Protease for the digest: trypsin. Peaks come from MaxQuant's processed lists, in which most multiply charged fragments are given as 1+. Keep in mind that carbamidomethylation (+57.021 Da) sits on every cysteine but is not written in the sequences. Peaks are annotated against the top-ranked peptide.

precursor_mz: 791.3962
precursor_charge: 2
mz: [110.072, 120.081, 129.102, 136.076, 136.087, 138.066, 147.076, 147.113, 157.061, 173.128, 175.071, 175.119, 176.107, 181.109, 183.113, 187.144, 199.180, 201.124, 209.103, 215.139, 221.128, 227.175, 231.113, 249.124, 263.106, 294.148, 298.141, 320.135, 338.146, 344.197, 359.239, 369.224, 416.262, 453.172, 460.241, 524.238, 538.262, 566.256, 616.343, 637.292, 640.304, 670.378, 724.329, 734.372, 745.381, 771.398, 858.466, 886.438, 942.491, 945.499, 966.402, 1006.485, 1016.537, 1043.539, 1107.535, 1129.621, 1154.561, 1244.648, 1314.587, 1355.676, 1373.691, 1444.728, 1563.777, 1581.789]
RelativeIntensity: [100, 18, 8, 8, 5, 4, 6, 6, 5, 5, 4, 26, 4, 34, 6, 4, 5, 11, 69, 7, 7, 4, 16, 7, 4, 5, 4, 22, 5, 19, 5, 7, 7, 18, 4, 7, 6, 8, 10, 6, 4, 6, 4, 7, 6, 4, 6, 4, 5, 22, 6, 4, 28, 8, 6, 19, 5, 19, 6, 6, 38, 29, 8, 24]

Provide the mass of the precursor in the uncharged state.
Subtract 1.00728 from the m/z and multiply the result by 2: 1580.778 Da.

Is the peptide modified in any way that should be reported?
None to report.

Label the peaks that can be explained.
mz,ion
110.072,immonium H
173.128,int(SL-CO)
175.119,y1
181.109,a2
183.113,int(SL-H2O)
201.124,int(SL)
209.103,b2
320.135,b3-H2O
338.146,b3
359.239,y3
453.172,b4
538.262,a5
566.256,b5
616.343,y5
637.292,b6
724.329,b7
745.381,y6
858.466,y7
945.499,y8
1016.537,y9
1129.621,y10
1244.648,y11
1355.676,y12-H2O
1373.691,y12
1444.728,y13
1581.789,parent

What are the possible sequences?
HAEDLASLEQELAR (secure)